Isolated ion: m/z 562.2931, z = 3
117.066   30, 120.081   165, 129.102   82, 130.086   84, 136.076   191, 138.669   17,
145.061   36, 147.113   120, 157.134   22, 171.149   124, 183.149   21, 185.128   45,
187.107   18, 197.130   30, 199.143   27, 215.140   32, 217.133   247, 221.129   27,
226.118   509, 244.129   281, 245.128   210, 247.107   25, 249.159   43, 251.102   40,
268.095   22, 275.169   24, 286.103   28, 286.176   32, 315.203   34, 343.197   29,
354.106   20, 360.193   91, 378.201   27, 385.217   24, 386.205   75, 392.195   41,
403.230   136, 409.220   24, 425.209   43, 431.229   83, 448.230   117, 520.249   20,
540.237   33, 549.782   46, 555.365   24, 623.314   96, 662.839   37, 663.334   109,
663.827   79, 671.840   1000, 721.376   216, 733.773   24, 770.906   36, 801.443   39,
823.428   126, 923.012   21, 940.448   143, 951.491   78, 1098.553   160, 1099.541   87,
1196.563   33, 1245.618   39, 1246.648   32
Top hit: GSVVPFFQGLIDQGAK, carrying a sodium ion in place of a proton (+21.982 Da) at an undetermined site, 90%
Fragment annotation:
117.066,a2
120.081,imm F
129.102,y1-H2O
130.086,y1-NH3
145.061,b2
147.113,y1
171.149,internal VV-CO
187.107,internal SV
197.130,internal VP
199.143,internal VV
217.133,internal PF-CO
226.118,b3-H2O
244.129,b3
245.128,internal PF
251.102,internal ID[Cation:Na]
275.169,y3
286.176,internal SVV
315.203,a4
343.197,b4
385.217,y4-H2O
386.205,y4-NH3
392.195,internal PFF
403.230,y4
540.237,y5
549.782,y10^2+
623.314,y11^2+
662.839,y12-H2O^2+
663.334,y12-NH3^2+
671.840,y12^2+
721.376,y13^2+
770.906,y14^2+
823.428,y8
951.491,y9
1098.553,y10
1245.618,y11

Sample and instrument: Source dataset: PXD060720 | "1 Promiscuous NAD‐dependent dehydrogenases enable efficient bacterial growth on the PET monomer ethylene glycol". The sample was obtained from Paracoccus denitrificans SD1. Sample conditions: material: cells. Enzymatic digestion was performed using trypsin. Instrument: Orbitrap Exploris 480; fragmentation: HCD.